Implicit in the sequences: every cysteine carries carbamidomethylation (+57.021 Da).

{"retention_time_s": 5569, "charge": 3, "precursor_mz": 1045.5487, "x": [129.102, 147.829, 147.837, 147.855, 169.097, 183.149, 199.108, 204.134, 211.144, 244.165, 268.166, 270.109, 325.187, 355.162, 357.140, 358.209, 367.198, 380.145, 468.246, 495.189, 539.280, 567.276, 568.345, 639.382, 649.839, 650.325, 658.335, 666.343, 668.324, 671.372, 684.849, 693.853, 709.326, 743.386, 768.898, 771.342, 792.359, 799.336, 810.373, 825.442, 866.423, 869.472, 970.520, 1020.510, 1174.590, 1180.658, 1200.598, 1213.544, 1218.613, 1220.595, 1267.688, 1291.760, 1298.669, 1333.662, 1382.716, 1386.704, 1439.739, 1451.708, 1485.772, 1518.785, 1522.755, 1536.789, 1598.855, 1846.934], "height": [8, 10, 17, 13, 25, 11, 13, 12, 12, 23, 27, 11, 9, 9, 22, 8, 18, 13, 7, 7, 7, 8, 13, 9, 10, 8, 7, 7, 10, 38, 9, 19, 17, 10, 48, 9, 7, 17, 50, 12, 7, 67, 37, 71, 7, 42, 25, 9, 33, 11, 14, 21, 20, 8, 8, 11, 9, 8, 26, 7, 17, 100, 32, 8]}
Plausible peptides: {"GDLSQHATPLPTPAVLPGDSPITPTPEQIGK": 0.99}
PTMs: none
Monoisotopic mass: 3133.6295 Da
Precursor mass error: -1.7 ppm
Share of listed intensity explained: 75%
Cleavages seen: 16 of 30
Neutral mass: 3133.624 Da
Residues whose order the peaks leave open: G1-A7, P9-L10, P11-T12, P21-I22, P24-T25, P26-I29, G30-K31
Marked peaks:
mz,ion
204.13,y2
671.37,y6
869.47,y8
970.52,y9
1180.66,y11
1267.69,y12
1382.72,y13
1439.74,y14
1536.79,y15
768.90,y15^2
825.44,y16^2
709.33,b7
810.37,b8
1020.51,b10
1218.61,b12
658.34,b13^2
1386.70,b14
693.85,b14^2
1485.77,b15
743.39,b15^2
1598.86,b16
129.10,y1-H2O
1518.79,y15-H2O
792.36,b8-H2O
1200.60,b12-H2O
684.85,b14-H2O^2
169.10,int PA
183.15,int PL-CO
199.11,int TP
211.14,int PL
268.17,int PAV
270.11,int PGD
355.16,int PEQ
357.14,int PGDS
367.20,int PTPA
468.25,int PEQI
567.28,int PGDSPI
666.34,int PTPEQI

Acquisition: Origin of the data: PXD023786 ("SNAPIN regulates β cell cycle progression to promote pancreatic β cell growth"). The origin of the sample is Mus musculus. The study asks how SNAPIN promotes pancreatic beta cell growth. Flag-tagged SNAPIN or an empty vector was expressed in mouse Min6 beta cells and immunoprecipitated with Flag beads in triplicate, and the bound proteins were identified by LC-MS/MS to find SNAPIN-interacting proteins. Conditions of this sample: strain: Min6; material: pancreatic beta cell line cells; treatment: anti-Flag pull-down; extract: Flag immunoprecipitation eluate. enzyme=trypsin. The mass spectrometer used was Orbitrap Fusion Lumos, with HCD as the fragmentation method.